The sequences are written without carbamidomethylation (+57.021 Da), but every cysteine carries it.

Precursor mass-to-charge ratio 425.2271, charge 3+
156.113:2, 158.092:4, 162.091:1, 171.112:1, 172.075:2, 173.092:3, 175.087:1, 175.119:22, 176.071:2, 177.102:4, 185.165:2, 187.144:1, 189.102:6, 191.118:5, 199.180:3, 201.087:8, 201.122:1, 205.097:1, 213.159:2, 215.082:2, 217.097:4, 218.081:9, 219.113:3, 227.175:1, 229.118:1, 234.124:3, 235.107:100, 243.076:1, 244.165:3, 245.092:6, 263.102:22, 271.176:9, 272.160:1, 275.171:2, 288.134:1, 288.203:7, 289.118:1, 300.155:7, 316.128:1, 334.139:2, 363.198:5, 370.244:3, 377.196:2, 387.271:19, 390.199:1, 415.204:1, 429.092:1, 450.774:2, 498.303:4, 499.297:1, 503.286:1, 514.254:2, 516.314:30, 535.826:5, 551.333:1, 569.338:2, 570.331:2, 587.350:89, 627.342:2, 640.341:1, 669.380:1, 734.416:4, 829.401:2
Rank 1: ILAFSDLHMAR
How sure: 90%
Other possibilities: none
Theoretical neutral mass: 1272.6649 Da
Error: -4.2 ppm
Share of listed intensity explained: 10%
Backbone bonds with an ion: 6 of 10
Observed mass: 1272.659 Da
Peak identities:
y1: 175.119
y3: 377.196
y3^2: 189.102
y4: 514.254
y5: 627.342
y7: 829.401
y7^2: 415.204
b2: 227.175
y1-NH3: 158.092
a2: 199.180

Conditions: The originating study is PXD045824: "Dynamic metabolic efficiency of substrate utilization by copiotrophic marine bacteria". Species listed for the study: Alteromonas macleodii and Ruegeria pomeroyi DSS-3. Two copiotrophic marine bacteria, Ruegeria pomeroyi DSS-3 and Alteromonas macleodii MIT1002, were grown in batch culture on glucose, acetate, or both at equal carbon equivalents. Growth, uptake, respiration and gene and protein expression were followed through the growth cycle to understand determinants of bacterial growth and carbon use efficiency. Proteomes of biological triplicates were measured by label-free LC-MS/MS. Recorded for this sample: strain: DSS-3; material: cells; medium: glucose + acetate. The digest was prepared with trypsin. Mass spectrometer: Orbitrap Fusion.